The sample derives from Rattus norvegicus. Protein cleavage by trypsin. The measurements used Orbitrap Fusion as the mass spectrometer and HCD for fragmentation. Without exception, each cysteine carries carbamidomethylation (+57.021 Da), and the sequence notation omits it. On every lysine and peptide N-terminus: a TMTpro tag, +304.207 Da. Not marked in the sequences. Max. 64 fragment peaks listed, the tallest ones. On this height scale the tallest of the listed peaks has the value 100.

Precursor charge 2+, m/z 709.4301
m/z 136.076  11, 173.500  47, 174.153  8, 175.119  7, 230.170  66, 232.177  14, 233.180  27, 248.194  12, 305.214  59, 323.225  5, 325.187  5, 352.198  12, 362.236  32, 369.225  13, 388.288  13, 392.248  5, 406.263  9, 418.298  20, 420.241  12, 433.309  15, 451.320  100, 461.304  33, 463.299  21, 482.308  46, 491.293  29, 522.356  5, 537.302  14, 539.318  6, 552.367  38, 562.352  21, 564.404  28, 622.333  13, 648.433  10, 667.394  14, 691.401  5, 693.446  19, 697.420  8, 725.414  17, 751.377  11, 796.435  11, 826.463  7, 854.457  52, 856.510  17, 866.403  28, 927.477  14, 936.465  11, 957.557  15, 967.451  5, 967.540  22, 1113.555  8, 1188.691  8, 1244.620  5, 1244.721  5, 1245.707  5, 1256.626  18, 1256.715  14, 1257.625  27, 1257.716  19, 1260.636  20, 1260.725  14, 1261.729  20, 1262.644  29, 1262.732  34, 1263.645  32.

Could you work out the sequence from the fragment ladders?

The precursor appears at m/z 709.4301 with charge 2+; its neutral mass is 1416.846 Da.

y ladder, read from the C-terminal end, beginning with water plus a proton (19.018):
y1 451.320: +432.302 = K(+304.21)
y2 564.404: +113.084 = L/I
y3 693.446: +129.042 = E
y4 856.510: +163.064 = Y
y5 957.557: +101.047 = T
MH+ exceeds the last y ion by 460.30, corresponding to a gap consistent with R, or G + V, after taking off the terminal +304.21

In the b series, reading runs from the N-terminus and begins at a proton (1.007):
b1 362.236: +361.229 = G with the terminal +304.21
b2 461.304: +99.068 = V
b3 562.352: +101.048 = T
b4 725.414: +163.062 = Y
b5 854.457: +129.043 = E
b6 967.540: +113.083 = L/I
From the final b ion to the whole peptide (MH+ minus water): 432.30 = K(+304.21)

The peptide matched here is GVTYEIK; its mass is calculated as 1416.847 Da. The steps do not tell L from I, so the letters chosen there are not shown by the ladders.

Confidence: confident, 99%
Peaks accounted for:
136.076,Imm-Y
305.214,intact tag
362.236,b1
420.241,y4-NH3^2
433.309,a2
451.320,y1
461.304,b2
562.352,b3
564.404,y2
693.446,y3
697.420,a4
725.414,b4
826.463,a5
854.457,b5
856.510,y4
957.557,y5
967.540,b6